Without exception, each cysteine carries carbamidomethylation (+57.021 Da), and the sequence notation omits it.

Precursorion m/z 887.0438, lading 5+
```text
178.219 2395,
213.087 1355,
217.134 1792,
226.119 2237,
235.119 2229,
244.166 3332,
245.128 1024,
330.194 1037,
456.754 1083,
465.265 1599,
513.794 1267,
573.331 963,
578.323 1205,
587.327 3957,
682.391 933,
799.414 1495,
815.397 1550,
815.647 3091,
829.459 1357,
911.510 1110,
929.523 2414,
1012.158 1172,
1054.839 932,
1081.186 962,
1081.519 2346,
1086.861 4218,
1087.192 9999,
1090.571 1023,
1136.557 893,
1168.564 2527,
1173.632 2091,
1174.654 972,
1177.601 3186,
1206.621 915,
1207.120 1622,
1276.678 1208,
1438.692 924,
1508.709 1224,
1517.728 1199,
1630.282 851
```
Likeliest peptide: HPLKPDIQPFPQSASESCPGKFKSEFSQVSNFFTHSLPK
Match confidence: 90%
Mods: only the fixed ones; Chemical formula: C202H300N52O59S; Calculated monoisotopic mass: 4430.1794 Da; Matched intensity: 71%; Bond coverage: 11 of 38; Protein: Histidine-rich glycoprotein (EGK_11809, G7MJ28); Observed mass: 4430.183 Da; Order taken from the database: H1-P2, L3-Q8, P11-C18, P19-Q28, N31-F32, T34-L37, P38-K39
Peak annotations:
1087.192: y29^3 M+1
1086.861: y29^3
587.327: b10^2
244.166: y2
1177.601: y10
929.523: b8
226.119: internal QP
235.119: b2
1173.632: b10
217.134: internal PF-CO
1207.120: y21^2 M+1
465.265: b8^2
829.459: y7
213.087: internal PD
513.794: b9^2
1508.709: y27-NH3^2
1276.678: y11
578.323: b10-H2O^2
911.510: b8-H2O
456.754: b8-NH3^2
330.194: b3-H2O
245.128: internal PF
1090.571: y9
682.391: y6
1206.621: y21^2

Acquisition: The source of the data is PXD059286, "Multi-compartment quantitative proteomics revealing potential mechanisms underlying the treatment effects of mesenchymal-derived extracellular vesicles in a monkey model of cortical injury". The sample material stems from Macaca mulatta. Sample conditions: material: depleted plasma; health: cortical injury of primary motor cortex; time: 14 days after injury (before second infusion). The protein sample was treated with trypsin for digestion. Spectra were recorded on Orbitrap Fusion Lumos using HCD fragmentation.